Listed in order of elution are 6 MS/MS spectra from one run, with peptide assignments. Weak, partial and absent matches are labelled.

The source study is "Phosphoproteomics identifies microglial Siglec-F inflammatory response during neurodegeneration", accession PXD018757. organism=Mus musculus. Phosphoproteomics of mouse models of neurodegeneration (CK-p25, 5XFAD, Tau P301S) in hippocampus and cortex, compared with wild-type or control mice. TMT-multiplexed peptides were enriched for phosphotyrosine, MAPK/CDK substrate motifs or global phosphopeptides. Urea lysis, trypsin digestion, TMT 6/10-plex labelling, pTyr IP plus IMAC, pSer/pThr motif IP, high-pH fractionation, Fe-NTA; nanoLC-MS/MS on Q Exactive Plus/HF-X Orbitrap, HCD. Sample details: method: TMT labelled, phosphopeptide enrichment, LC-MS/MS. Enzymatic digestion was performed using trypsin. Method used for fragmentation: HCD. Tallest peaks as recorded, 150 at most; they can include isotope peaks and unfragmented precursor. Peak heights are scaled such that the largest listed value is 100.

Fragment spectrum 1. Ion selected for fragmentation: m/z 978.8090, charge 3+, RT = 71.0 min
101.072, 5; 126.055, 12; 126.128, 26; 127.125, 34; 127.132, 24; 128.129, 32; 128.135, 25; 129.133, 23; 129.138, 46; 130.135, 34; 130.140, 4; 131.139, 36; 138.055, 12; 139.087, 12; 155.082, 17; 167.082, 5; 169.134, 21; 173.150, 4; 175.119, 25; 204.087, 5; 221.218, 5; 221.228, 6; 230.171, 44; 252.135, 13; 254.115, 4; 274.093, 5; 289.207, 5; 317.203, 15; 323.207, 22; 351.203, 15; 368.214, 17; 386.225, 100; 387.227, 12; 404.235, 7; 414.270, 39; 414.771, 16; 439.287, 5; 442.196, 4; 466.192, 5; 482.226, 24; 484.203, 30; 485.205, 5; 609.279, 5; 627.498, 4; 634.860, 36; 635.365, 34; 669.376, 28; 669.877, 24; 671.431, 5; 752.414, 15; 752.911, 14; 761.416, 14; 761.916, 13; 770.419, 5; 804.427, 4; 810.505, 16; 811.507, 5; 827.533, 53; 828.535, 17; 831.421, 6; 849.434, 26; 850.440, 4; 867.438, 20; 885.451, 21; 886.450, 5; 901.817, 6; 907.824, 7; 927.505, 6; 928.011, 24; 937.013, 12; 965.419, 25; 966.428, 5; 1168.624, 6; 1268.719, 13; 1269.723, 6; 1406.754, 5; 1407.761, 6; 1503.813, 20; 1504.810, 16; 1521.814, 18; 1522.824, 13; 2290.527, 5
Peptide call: (tmt)-SS(ph)PPATDPGPVPSS(ph)PSQEPPTK(tmt)R
Confidence in the match: 0.75
Other possibilities: (tmt)-SSPPAT(ph)DPGPVPSS(ph)PSQEPPTK(tmt)R (0.10)
Protein match: UBX domain-containing protein 1 (Ubxn1, Q922Y1) | Position in protein: 187-209 | Measured neutral mass: 2933.405 Da
What each peak is (best match): 386.225 = b2-H3PO4 | 827.533 = y5 | 129.138 = reporter ion | 230.171 = cleaved tag | 414.270 = y5++ | 131.139 = reporter ion | 634.860 = y9++ | 127.125 = reporter ion | 130.135 = reporter ion | 635.365 = y9++ iso1 | 128.129 = reporter ion | 484.203 = b2 | 669.376 = y10-H3PO4++ | 126.128 = reporter ion | 965.419 = b7 | 175.119 = y1 | 128.135 = reporter ion | 669.877 = y10-H3PO4++ iso1 | 482.226 = int. PPATD | 127.132 = reporter ion | 129.133 = reporter ion | 867.438 = b7-H3PO4 | 1521.814 = y12-H3PO4 | 828.535 = y5 iso1 | 155.082 = int. PG | 414.771 = y5++ iso1 | 810.505 = y5-NH3 | 752.414 = b6-H3PO4 | 351.203 = int. PGPV | 317.203 = b1 | 761.416 = y12-H3PO4++ | 761.916 = y12-H3PO4++ iso1 | 252.135 = int. PGP | 1522.824 = y12-H3PO4 iso1 | 1268.719 = y9 | 387.227 = b2-H3PO4 iso1 | 1269.723 = y9 iso1 | 811.507 = y5-NH3 iso1 | 101.072 = immonium Q | 966.428 = b7 iso1 | 289.207 = a1 | 485.205 = b2 iso1 | 466.192 = b2-H2O | 442.196 = int. PSQE | 130.140 = reporter ion

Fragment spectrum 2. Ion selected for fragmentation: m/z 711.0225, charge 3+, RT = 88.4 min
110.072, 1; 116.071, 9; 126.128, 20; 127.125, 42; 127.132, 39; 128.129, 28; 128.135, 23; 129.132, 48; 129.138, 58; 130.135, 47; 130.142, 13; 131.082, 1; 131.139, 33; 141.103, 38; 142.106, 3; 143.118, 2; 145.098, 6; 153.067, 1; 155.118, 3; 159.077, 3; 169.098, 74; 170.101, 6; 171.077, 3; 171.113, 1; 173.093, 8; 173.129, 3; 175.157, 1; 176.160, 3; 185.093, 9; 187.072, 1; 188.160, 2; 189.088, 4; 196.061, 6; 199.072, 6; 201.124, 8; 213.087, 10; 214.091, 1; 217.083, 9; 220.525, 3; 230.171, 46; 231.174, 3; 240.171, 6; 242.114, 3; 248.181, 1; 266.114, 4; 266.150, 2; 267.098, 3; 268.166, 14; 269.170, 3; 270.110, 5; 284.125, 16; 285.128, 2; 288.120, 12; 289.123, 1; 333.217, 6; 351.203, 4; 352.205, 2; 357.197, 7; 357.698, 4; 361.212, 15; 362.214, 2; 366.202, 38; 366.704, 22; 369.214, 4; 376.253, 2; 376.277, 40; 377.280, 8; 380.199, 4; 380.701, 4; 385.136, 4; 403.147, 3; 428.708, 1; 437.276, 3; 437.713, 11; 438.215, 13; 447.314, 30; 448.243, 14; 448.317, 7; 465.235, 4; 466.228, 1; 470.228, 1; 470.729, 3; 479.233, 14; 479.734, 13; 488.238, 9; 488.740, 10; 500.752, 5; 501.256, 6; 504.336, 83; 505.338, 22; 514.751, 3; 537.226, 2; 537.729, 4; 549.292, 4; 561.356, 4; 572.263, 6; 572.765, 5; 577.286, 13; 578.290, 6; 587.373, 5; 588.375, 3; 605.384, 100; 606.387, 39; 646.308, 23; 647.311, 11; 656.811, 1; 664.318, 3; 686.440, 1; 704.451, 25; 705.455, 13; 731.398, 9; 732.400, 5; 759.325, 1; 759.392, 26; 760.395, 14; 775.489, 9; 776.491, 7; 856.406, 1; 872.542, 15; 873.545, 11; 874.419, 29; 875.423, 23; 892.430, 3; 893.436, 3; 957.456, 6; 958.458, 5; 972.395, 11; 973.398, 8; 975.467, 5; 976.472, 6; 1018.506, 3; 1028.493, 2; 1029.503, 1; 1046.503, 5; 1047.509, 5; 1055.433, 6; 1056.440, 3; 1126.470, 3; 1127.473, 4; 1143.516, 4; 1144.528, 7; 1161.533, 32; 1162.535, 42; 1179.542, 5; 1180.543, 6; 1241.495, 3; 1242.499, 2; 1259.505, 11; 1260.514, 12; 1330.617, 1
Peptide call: (tmt)-MSES(ph)LDTADPAVTGAK(tmt)
Confidence in the match: 0.99
Calculated mass: 2130.0321 Da | Intensity explained: 81% | Protein match: Ras-related protein Rab-3A (Rab3a, P63011) | Position in protein: 187-202 | Measured neutral mass: 2130.046 Da | Order not fixed by the main ion series: S4-D6, T7-D9
What each peak is: 605.384 = y4 | 504.336 = y3 | 169.098 = int. PA | 129.138 = reporter ion | 129.132 = reporter ion | 130.135 = reporter ion | 230.171 = cleaved tag | 127.125 = reporter ion | 1162.535 = b9-H3PO4 iso1 | 376.277 = y1 | 606.387 = y4 iso1 | 127.132 = reporter ion | 141.103 = int. PA-CO | 131.139 = reporter ion | 1161.533 = b9-H3PO4 | 447.314 = y2 | 874.419 = b6-H3PO4 | 128.129 = reporter ion | 759.392 = b5-H3PO4 | 704.451 = y5 | 875.423 = b6-H3PO4 iso1 | 646.308 = b4-H3PO4 | 128.135 = reporter ion | 505.338 = y3 iso1 | 126.128 = reporter ion | 284.125 = int. ADP | 361.212 = b1 | 872.542 = y7 | 760.395 = b5-H3PO4 iso1 | 448.243 = b2 | 268.166 = int. PAV | 705.455 = y5 iso1 | 577.286 = b3 | 130.142 = reporter ion | 1260.514 = b9 iso1 | 288.120 = int. DTA | 647.311 = b4-H3PO4 iso1 | 972.395 = b6 | 873.545 = y7 iso1 | 1259.505 = b9 | 213.087 = int. DP | 775.489 = y6 | 217.083 = int. SE | 185.093 = int. DP-CO | 973.398 = b6 iso1 | 377.280 = y1 iso1 | 201.124 = int. VT | 173.093 = int. TA | 776.491 = y6 iso1 | 448.317 = y2 iso1 | 333.217 = a1 | 145.098 = int. TA-CO | 170.101 = int. PA iso1 | 1055.433 = b7-H2O | 578.290 = b3 iso1 | 199.072 = int. SE-H2O | 976.472 = b7-H3PO4 iso1 | 587.373 = y4-H2O | 1046.503 = b8-H3PO4 | 975.467 = b7-H3PO4 | 1047.509 = b8-H3PO4 iso1 | 270.110 = int. DTA-H2O | 189.088 = int. SE-CO | 549.292 = a3 | 369.214 = int. PAVT | 1127.473 = b8-H2O iso1 | 231.174 = cleaved tag iso1 | 1126.470 = b8-H2O | 159.077 = int. TG | 142.106 = int. PA-CO iso1 | 1241.495 = b9-H2O | 1056.440 = b7-H2O iso1 | 173.129 = int. VT-CO | 588.375 = y4-H2O iso1 | 269.170 = int. PAV iso1 | 403.147 = int. DTAD | 143.118 = int. AV-CO | 362.214 = b1 iso1 | 1242.499 = b9-H2O iso1 | 285.128 = int. ADP iso1 | 131.082 = int. TG-CO | 171.113 = int. AV | 214.091 = int. DP iso1 | 686.440 = y5-H2O | 187.072 = int. AD | 289.123 = int. DTA iso1

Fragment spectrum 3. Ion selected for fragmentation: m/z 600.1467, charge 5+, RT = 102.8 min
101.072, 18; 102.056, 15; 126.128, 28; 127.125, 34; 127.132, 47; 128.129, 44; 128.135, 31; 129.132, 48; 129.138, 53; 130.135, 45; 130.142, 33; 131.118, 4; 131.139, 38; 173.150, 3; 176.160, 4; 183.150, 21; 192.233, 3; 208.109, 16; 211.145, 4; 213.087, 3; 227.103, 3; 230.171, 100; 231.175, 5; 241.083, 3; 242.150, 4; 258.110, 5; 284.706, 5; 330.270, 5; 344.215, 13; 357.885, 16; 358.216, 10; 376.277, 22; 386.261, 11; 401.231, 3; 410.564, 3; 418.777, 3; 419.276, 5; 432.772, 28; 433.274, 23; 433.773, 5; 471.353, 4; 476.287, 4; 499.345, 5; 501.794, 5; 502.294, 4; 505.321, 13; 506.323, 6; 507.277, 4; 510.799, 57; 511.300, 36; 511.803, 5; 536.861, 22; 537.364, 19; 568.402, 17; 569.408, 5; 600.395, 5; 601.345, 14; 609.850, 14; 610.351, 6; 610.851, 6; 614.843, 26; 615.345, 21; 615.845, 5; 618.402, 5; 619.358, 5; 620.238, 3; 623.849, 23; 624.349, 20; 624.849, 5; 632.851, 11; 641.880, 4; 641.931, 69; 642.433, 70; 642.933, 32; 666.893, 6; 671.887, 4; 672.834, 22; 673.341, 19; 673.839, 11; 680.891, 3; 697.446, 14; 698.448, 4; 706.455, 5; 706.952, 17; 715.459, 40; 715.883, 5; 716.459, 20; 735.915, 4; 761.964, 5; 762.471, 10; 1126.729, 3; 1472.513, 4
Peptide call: (tmt)-NYK(tmt)SS(ph)PEIQEPIK(tmt)PLEK(tmt)
Confidence in the match: 0.95
Calculated mass: 2995.6807 Da | Intensity explained: 81% | Protein match: RAB11-binding protein RELCH (Relch, Q148V7) | Position in protein: 240-256 | Measured neutral mass: 2995.697 Da | Order not fixed by the main ion series: S5-E7, I8-Q9, P11-I12
What each peak is: 230.171 = cleaved tag | 642.433 = y7++ iso1 | 641.931 = y7++ | 510.799 = b5-H3PO4++ | 129.138 = reporter ion | 129.132 = reporter ion | 127.132 = reporter ion | 130.135 = reporter ion | 128.129 = reporter ion | 715.459 = y4 | 131.139 = reporter ion | 511.300 = b5-H3PO4++ iso1 | 127.125 = reporter ion | 130.142 = reporter ion | 642.933 = y7++ iso2 | 128.135 = reporter ion | 432.772 = b3++ | 126.128 = reporter ion | 623.849 = b7-H3PO4++ | 433.274 = b3++ iso1 | 672.834 = b7++ | 376.277 = y1 | 536.861 = y5++ | 183.150 = int. PI-CO | 624.349 = b7-H3PO4++ iso1 | 716.459 = y4 iso1 | 673.341 = b7++ iso1 | 537.364 = y5++ iso1 | 101.072 = immonium Q | 568.402 = int. PIK(tmt) | 102.056 = immonium E | 697.446 = y4-H2O | 344.215 = b1 | 505.321 = y2 | 673.839 = b7++ iso2 | 506.323 = y2 iso1 | 258.110 = int. QE | 624.849 = b7-H3PO4++ iso2 | 600.395 = y3-H2O | 706.455 = y8++ | 231.175 = cleaved tag iso1 | 569.408 = int. PIK(tmt) iso1 | 433.773 = b3++ iso2 | 761.964 = y9-NH3++ | 618.402 = y3 | 511.803 = b5-H3PO4++ iso2 | 698.448 = y4-H2O iso1 | 242.150 = int. IQ | 471.353 = int. IK(tmt) | 476.287 = b4++ | 211.145 = int. PI | 507.277 = b2 | 227.103 = int. PE

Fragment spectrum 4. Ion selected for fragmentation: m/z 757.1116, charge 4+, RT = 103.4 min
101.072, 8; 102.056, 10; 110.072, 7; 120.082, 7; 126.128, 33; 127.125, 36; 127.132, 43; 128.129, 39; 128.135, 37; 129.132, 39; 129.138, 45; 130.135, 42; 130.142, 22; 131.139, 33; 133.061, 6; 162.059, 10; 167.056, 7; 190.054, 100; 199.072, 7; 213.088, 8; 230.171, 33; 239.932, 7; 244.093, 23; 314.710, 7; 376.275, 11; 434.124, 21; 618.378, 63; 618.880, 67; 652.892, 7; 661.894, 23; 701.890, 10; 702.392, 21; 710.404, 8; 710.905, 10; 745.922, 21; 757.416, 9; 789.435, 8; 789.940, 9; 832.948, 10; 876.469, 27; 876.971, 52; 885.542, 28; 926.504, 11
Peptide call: (ac)-M(ox)EDIDQSSLVSSSADS(ph)PPRPPPAFK(tmt)
Confidence in the match: 0.90
Calculated mass: 3024.3990 Da | Intensity explained: 88% | Protein match: Reticulon-4 (Rtn4, Q99P72) | Position in protein: 1-25 | Measured neutral mass: 3024.417 Da | Order not fixed by the main ion series: E2-D3, I4-S16, P17-R19, P20-F24
What each peak is: 190.054 = b1 | 618.880 = y9++ iso1 | 618.378 = y9++ | 876.971 = y15-H3PO4++ iso1 | 129.138 = reporter ion | 127.132 = reporter ion | 130.135 = reporter ion | 129.132 = reporter ion | 128.129 = reporter ion | 128.135 = reporter ion | 127.125 = reporter ion | 230.171 = cleaved tag | 131.139 = reporter ion | 126.128 = reporter ion | 885.542 = y6 | 876.469 = y15-H3PO4++ | 244.093 = int. DQ | 130.142 = reporter ion | 745.922 = y12-H3PO4++ | 434.124 = b3 | 376.275 = y1 | 832.948 = y14-H3PO4++ | 102.056 = immonium E | 162.059 = a1 | 710.905 = y11-H3PO4++ iso1 | 789.940 = y13-H3PO4++ iso1 | 710.404 = y11-H3PO4++ | 789.435 = y13-H3PO4++ | 101.072 = immonium Q | 120.082 = immonium F | 652.892 = y10-H3PO4++

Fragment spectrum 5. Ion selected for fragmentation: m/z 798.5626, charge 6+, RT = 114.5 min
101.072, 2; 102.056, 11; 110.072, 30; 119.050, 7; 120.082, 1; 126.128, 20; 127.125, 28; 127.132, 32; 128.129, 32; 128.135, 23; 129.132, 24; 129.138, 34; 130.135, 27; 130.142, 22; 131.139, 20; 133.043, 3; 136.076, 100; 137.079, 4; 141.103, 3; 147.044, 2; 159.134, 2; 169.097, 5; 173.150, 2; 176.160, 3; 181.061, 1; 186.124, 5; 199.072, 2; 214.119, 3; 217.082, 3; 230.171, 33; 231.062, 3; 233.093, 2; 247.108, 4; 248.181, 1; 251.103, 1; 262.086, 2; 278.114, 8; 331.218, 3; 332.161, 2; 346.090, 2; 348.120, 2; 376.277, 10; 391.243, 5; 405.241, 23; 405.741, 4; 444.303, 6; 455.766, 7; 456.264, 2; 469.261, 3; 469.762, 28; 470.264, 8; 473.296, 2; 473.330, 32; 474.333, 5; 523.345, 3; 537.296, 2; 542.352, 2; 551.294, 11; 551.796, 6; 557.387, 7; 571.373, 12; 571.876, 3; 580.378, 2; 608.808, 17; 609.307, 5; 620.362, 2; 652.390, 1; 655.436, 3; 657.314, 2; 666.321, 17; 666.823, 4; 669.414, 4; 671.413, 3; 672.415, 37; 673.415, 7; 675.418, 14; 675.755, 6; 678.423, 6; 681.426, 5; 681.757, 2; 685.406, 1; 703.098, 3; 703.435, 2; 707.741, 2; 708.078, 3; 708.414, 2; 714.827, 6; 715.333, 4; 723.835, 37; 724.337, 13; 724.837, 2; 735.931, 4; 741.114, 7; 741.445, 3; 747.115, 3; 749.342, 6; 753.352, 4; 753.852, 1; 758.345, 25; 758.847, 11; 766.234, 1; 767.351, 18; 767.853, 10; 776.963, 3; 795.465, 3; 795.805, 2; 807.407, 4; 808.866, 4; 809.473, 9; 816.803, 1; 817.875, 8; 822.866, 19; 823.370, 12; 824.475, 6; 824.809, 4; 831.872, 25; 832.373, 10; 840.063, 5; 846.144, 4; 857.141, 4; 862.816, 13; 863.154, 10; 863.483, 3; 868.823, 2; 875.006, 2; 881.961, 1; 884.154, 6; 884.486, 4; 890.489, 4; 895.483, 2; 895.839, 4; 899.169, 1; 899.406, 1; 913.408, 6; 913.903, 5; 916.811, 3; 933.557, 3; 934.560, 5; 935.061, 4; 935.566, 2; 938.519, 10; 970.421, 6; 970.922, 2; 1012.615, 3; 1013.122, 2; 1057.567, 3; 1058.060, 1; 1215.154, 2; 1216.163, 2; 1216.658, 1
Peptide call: (tmt)-TLLDHEYDDDSEYNVDSYNM(ox)PVK(tmt)DVDK(tmt)ELS(ph)PK(tmt)
Confidence in the match: 0.99
Calculated mass: 4785.3068 Da | Intensity explained: 79% | Protein match: Clavesin-2 (Clvs2, Q8BG92) | Position in protein: 264-295 | Measured neutral mass: 4785.332 Da | Order not fixed by the main ion series: D16-M20, P21-D26, K27-S30
What each peak is: 136.076 = immonium Y | 672.415 = b4 | 723.835 = b10++ | 129.138 = reporter ion | 230.171 = cleaved tag | 473.330 = y2 | 127.132 = reporter ion | 128.129 = reporter ion | 110.072 = immonium H | 469.762 = b6++ | 127.125 = reporter ion | 130.135 = reporter ion | 758.345 = b11-H2O++ | 831.872 = b12++ | 129.132 = reporter ion | 128.135 = reporter ion | 405.241 = b5++ | 130.142 = reporter ion | 131.139 = reporter ion | 126.128 = reporter ion | 822.866 = b12-H2O++ | 767.351 = b11++ | 608.808 = b8++ | 666.321 = b9++ | 724.337 = b10++ iso1 | 571.373 = y6-H3PO4++ | 823.370 = b12-H2O++ iso1 | 551.294 = b7++ | 758.847 = b11-H2O++ iso1 | 102.056 = immonium E | 938.519 = b6 | 376.277 = y1 | 767.853 = b11++ iso1 | 832.373 = b12++ iso1 | 809.473 = b5 | 278.114 = int. YN | 470.264 = b6++ iso1 | 557.387 = b3 | 673.415 = b4 iso1 | 913.408 = b13++ | 678.423 = y8-H3PO4++ | 970.421 = b14++ | 444.303 = b2 | 714.827 = b10-H2O++ | 551.796 = b7++ iso1 | 609.307 = b8++ iso1 | 186.124 = int. NV-CO | 913.903 = b13++ iso1 | 474.333 = y2 iso1 | 137.079 = immonium Y iso1 | 669.414 = int. PVK(tmt)D | 666.823 = b9++ iso1 | 735.931 = y9-H3PO4++ | 715.333 = b10-H2O++ iso1 | 405.741 = b5++ iso1 | 331.218 = b1 | 655.436 = y4-H3PO4 | 916.811 = y17+++ | 571.876 = y6-H3PO4++ iso1 | 708.078 = y12+++ | 214.119 = int. NV | 231.062 = int. DD | 217.082 = int. SE | 970.922 = b14++ iso1 | 233.093 = int. SY-H2O | 473.296 = int. K(tmt)D | 346.090 = int. DDD | 620.362 = y6++ | 657.314 = b9-H2O++ | 199.072 = int. SE-H2O | 708.414 = y12+++ iso1 | 262.086 = int. NM(ox) | 724.837 = b10++ iso2 | 542.352 = y3-H3PO4 | 251.103 = int. SY

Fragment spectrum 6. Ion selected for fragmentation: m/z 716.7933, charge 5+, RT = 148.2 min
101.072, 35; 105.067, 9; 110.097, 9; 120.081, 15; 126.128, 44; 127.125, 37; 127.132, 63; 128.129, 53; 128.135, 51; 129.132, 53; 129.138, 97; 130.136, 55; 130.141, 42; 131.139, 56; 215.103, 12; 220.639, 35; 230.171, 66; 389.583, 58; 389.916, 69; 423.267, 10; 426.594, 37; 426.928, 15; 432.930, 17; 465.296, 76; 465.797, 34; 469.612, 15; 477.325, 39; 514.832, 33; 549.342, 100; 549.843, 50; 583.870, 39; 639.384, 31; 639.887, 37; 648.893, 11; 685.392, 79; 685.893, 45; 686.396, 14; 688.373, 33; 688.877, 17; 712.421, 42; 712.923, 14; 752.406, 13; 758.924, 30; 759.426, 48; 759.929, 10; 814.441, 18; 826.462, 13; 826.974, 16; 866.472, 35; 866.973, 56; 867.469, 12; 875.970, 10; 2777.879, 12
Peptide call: (tmt)-K(tmt)LGGDVS(ph)PTQIDVSQFGSFK(tmt)EDTK(tmt)
Confidence in the match: 0.90
Calculated mass: 3578.9045 Da | Intensity explained: 77% | Protein match: Microtubule-associated protein 1B (Map1b, P14873) | Position in protein: 1491-1514 | Measured neutral mass: 3578.930 Da | Order not fixed by the main ion series: K1-D5, S7-V13, S14-Q15, G17-D22, T23-K24
What each peak is: 549.342 = b7-H3PO4++ | 129.138 = reporter ion | 685.392 = y8++ | 465.296 = b5++ | 230.171 = cleaved tag | 127.132 = reporter ion | 866.973 = y11++ iso1 | 131.139 = reporter ion | 130.136 = reporter ion | 128.129 = reporter ion | 129.132 = reporter ion | 128.135 = reporter ion | 549.843 = b7-H3PO4++ iso1 | 759.426 = y9++ iso1 | 685.893 = y8++ iso1 | 126.128 = reporter ion | 130.141 = reporter ion | 712.421 = b10-H3PO4++ | 477.325 = y2 | 127.125 = reporter ion | 101.072 = immonium Q | 866.472 = y11++ | 465.797 = b5++ iso1 | 688.373 = b9-H2O++ | 514.832 = b6++ | 758.924 = y9++ | 814.441 = y10-NH3++ | 688.877 = b9-H2O++ iso1 | 120.081 = immonium F | 686.396 = y8++ iso2 | 712.923 = b10-H3PO4++ iso1 | 752.406 = b10-H2O++ | 867.469 = y11++ iso2 | 215.103 = int. DV | 759.929 = y9++ iso2